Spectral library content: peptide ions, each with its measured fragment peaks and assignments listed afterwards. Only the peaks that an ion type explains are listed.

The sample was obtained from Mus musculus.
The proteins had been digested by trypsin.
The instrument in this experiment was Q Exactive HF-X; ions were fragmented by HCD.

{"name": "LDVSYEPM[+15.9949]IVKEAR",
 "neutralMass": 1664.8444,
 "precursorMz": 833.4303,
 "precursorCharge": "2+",
 "mz": [229.118, 246.154, 328.187, 380.146, 397.210, 415.219, 480.271, 503.294, 560.271, 602.361, 719.366, 801.432, 895.539, 959.537, 1024.583, 1088.587, 1251.625, 1274.667, 1338.678],
 "rel": [28, 18, 13, 15, 18, 17, 30, 14, 12, 13, 11, 21, 100, 97, 23, 22, 17, 19, 20],
 "assignment": ["b2", "y2", "b3", "internal SYE", "b4-H2O", "b4", "y8++", "y4", "b5-H2O", "y5", "y12++", "precursor-CH4SO++", "y8-CH4SO", "y8", "y9-CH4SO", "y9", "y10", "y11-CH4SO", "y11"]}
Conf.: very high